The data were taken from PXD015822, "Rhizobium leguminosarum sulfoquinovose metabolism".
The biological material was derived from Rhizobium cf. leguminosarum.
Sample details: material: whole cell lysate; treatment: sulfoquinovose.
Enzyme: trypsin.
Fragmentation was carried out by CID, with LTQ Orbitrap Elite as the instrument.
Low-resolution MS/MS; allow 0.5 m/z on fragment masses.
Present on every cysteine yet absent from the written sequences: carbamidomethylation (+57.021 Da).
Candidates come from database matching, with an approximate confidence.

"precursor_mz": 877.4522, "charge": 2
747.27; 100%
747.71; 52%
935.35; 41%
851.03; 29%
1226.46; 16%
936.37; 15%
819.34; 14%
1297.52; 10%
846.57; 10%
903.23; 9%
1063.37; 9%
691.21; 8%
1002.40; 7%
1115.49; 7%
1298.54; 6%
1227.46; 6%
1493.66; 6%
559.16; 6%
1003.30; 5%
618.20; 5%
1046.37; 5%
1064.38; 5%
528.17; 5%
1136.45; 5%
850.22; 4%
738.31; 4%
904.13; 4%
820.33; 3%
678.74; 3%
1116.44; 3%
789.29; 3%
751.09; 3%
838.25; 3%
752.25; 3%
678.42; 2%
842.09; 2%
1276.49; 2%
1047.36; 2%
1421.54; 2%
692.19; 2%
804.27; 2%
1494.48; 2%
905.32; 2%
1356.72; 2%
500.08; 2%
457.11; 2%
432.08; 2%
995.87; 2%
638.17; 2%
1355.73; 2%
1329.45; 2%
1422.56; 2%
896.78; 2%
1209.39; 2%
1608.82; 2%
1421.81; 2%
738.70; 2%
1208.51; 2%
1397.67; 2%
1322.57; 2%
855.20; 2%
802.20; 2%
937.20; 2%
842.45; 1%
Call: FLPVAYQPGYWVDAK, 0.99
Modified residues: none; Elemental formula: C87H120N18O21; Theoretical neutral mass: 1752.8875 Da; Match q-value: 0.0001; Precursor neutral mass: 1752.890 Da; Residues whose order the peaks leave open: F1-L2, P3-V4, G9-Y10, D13-K15
Ions assigned: 747.27: y13^2, 935.35: y8, 1226.46: y10, 936.37: y8 iso1, 819.34: b7, 1297.52: y11, 1063.37: y9, 691.21: b6, 1298.54: y11 iso1, 1227.46: y10 iso1, 1493.66: y13, 618.20: y5, 1046.37: y9-NH3, 1064.38: y9 iso1, 528.17: b5, 1136.45: b10, 738.31: y13-H2O^2, 838.25: y7, 1047.36: y9-NH3 iso1, 1421.54: b12, 692.19: b6 iso1, 1494.48: y13 iso1, 1208.51: y10-H2O, 1322.57: b11